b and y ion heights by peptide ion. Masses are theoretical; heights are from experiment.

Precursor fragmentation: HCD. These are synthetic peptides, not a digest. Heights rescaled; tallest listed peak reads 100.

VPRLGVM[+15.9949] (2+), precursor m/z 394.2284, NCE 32
1. [166.053,72] <y1>
2. [197.128,2] <b2>
3. [262.171,2] <b5++>
4. [265.122,6] <y2>
5. [322.143,1] <y3>
6. [344.694,28] <y6++>
7. [353.230,9] <b3>
8. [435.227,4] <y4>
9. [466.314,2] <b4>
10. [523.335,74] <b5>
11. [591.328,18] <y5>
12. [622.404,29] <b6>
13. [688.381,100] <y6>

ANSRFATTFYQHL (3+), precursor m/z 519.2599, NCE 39
1. [132.102,7] <y1>
2. [186.087,8] <b2>
3. [215.114,1] <b4++>
4. [269.161,100] <y2>
5. [273.119,1] <b3>
6. [354.179,2] <y5++>
7. [397.219,8] <y3>
8. [429.220,13] <b4>
9. [560.283,20] <y4>
10. [576.289,14] <b5>
11. [647.326,15] <b6>
12. [707.351,10] <y5>
13. [748.374,7] <b7>
14. [808.399,3] <y6>
15. [849.421,4] <b8>
16. [909.446,1] <y7>

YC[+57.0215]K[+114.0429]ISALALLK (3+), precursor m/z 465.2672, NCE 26
1. [147.113,9] <y1>
2. [222.663,2] <y4++>
3. [260.197,13] <y2>
4. [279.205,10] <y5++>
5. [283.623,6] <b3++>
6. [314.723,5] <y6++>
7. [324.101,19] <b2>
8. [340.165,14] <b4++>
9. [358.239,9] <y7++>
10. [373.281,16] <y3>
11. [383.681,14] <b5++>
12. [419.200,7] <b6++>
13. [444.318,67] <y4>
14. [475.742,5] <b7++>
15. [511.260,2] <b8++>
16. [535.850,15] <y9++>
17. [557.402,56] <y5>
18. [566.239,18] <b3>
19. [615.866,14] <y10++>
20. [628.439,52] <y6>
21. [679.323,14] <b4>
22. [715.471,100] <y7>
23. [766.355,6] <b5>
24. [828.555,6] <y8>
25. [837.392,18] <b6>
26. [950.476,2] <b7>
27. [1021.514,2] <b8>